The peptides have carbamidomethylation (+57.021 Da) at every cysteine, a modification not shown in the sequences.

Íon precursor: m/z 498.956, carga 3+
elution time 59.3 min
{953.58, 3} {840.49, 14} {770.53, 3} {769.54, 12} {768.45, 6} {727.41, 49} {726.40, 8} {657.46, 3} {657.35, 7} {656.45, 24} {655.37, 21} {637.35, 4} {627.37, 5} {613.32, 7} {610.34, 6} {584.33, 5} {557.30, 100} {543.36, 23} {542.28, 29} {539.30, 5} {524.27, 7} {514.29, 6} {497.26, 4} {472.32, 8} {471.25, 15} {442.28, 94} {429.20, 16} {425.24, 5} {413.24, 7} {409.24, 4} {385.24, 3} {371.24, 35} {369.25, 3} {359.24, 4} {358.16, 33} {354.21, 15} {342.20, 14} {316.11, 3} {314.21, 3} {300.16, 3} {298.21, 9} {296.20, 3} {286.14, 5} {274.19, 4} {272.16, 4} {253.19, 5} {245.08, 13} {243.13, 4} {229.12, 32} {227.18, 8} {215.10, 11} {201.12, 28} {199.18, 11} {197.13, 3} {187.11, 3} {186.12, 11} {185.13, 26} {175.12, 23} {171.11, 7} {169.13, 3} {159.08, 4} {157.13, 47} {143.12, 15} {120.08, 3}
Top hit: ALIDELLAVDAPVR
Match probability: 99%
Elemental formula: C67H115N17O21
Calculated monoisotopic mass: 1493.8453 Da
Explained intensity: 72%
Cleavages seen: 11 of 13
Organism: Frankia alni
Labelled peaks:
- 175.12: y1
- 274.19: y2
- 371.24: y3
- 186.12: y3++
- 442.28: y4
- 557.30: y5
- 727.41: y7
- 840.49: y8
- 953.58: y9
- 185.13: b2
- 298.21: b3
- 413.24: b4
- 542.28: b5
- 655.37: b6
- 768.45: b7
- 354.21: y3-NH3
- 524.27: b5-H2O
- 637.35: b6-H2O
- 157.13: a2
- 385.24: a4
- 514.29: a5
- 627.37: a6
- 143.12: internal AV-CO
- 169.13: internal PV-CO
- 171.11: internal AV
- 187.11: internal VD-CO
- 197.13: internal PV
- 199.18: internal LI-CO
- 215.10: internal VD
- 227.18: internal LI
- 243.13: internal EL
- 245.08: internal DE
- 286.14: internal AVD
- 358.16: internal IDE
- 471.25: internal LIDE
Likely also present: DLILAIIAR [z=2] - b2 229.12, b3 342.20, y3 359.24, y4 472.32, y5 543.36, y6 656.45

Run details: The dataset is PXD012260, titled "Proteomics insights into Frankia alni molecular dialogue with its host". Origin (species): Frankia alni ACN14a. Sample conditions: strain: ACN14a. The sample was digested using trypsin. Recorded on Q Exactive.